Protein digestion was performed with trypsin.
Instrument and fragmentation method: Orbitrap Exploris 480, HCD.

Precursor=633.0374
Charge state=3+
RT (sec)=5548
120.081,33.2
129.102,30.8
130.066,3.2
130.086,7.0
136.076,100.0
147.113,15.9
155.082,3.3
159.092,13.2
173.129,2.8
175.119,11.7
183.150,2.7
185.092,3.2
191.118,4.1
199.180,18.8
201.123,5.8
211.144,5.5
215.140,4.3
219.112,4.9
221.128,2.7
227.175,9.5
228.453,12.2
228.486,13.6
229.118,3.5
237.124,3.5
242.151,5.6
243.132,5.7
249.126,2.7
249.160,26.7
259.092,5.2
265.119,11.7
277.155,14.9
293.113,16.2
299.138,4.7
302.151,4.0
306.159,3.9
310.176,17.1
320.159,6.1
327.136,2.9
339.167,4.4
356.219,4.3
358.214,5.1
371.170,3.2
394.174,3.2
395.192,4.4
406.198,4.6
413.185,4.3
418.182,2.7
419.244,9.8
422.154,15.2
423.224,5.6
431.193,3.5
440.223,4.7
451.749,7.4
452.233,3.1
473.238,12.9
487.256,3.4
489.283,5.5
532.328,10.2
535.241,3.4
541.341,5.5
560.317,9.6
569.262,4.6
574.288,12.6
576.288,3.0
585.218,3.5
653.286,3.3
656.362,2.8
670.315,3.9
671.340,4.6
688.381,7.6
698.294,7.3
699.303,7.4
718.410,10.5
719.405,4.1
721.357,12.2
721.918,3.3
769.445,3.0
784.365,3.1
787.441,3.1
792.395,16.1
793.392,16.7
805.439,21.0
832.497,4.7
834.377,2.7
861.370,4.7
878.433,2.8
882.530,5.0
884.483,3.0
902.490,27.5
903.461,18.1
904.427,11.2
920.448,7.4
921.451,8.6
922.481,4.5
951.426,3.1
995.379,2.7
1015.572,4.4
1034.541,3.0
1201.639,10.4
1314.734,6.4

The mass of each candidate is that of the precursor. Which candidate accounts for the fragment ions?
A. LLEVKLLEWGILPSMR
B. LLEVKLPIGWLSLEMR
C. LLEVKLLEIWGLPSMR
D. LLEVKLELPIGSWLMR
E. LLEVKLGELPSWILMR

Answer: E
Totals of matched b and y ions: 7 for A, 7 for B, 7 for C, 8 for D and 15 for E.

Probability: 99%
Ions assigned: 902.490 (y7), 805.439 (y6), 199.180 (a2), 159.092 (immonium W), 175.119 (y1), 718.410 (y5), 1201.639 (y10), 532.328 (y4), 419.244 (y3), 227.175 (b2), 451.749 (y7²⁺), 1314.734 (y11), 358.214 (internal ILM), 882.530 (b8), 1015.572 (y8), 356.219 (b3), 306.159 (y2), 721.918 (y12²⁺), 371.170 (internal PSW), 884.483 (y7-H2O)
Probably mixed in: YLYEEYLQAFTYYK, charge 3, m/z 631.97; its peaks: 147.113 (y1), 277.155 (b2), 310.176 (y2), 473.238 (y3), 569.262 (b4), 574.288 (y4), 721.357 (y5), 792.395 (y6), 861.370 (b6), 920.448 (y7)